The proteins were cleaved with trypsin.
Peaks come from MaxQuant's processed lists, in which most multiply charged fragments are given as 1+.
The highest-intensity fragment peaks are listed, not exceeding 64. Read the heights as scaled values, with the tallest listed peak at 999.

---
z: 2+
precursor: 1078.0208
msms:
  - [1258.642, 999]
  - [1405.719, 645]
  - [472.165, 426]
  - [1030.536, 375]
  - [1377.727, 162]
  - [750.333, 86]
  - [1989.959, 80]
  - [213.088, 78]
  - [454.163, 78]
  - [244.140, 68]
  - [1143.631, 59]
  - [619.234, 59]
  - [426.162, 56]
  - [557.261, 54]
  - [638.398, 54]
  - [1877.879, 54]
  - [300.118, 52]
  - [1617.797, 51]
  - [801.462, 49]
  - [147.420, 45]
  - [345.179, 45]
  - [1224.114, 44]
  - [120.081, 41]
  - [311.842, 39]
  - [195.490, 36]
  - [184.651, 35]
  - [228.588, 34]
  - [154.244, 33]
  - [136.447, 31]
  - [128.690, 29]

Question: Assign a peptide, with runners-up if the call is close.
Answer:
- SRPIIAYNDLDFPDSGDIF (firm)

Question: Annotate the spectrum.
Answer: imm. F 120.081 | internal PD 213.088 | b2 244.140 | internal PDS 300.118 | internal PDSGD 472.165 | b6 638.398 | y7 750.333 | b7 801.462 | b9 1030.536 | b10 1143.631 | b11 1258.642 | a12 1377.727 | b12 1405.719 | b14 1617.797 | b18 1989.959